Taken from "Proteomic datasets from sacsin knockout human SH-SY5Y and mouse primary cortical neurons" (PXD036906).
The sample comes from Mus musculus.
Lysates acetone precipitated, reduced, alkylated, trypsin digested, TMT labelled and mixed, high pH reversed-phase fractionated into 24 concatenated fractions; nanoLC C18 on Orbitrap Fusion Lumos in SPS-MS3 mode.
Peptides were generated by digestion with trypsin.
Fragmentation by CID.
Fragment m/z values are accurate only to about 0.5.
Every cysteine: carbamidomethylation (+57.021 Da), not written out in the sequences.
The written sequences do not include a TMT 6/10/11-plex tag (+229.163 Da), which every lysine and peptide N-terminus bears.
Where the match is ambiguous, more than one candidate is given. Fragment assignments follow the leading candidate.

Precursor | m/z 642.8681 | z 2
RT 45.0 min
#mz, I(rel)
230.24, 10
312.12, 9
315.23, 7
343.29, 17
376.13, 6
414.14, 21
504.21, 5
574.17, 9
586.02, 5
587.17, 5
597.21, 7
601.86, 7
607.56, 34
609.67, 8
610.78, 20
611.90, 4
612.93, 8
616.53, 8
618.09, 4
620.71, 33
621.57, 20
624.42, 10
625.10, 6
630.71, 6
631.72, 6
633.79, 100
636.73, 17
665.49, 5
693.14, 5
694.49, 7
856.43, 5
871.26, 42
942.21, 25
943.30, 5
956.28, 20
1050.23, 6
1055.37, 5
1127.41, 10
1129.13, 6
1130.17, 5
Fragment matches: {"y8": 871.26, "y9": 942.21, "b1": 343.29, "b2": 414.14, "b4": 624.42, "b7": 956.28, "y3-NH3": 312.12, "a1": 315.23, "parent-H2O^2": 633.79, "y9+i": 943.30}
Rank 1: IAPLCATPGR
Estimated confidence: 90%
Competing matches: n/a
Modifications: only the fixed ones
Elemental formula: C53[13C]4H98N15[15N]O15S
Calculated mass: 1283.7223 Da
Mass error: -0.5 ppm
Intensity explained: 48%
Cleavages seen: 4 of 9
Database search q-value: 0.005
Protein match: Apical junction component 1 homolog (Ajm1, A2AJA9)
Organism: Mus musculus
Measured neutral mass: 1283.722 Da
Stretches of unproven order: P3-L4, C5-T7, P8-R10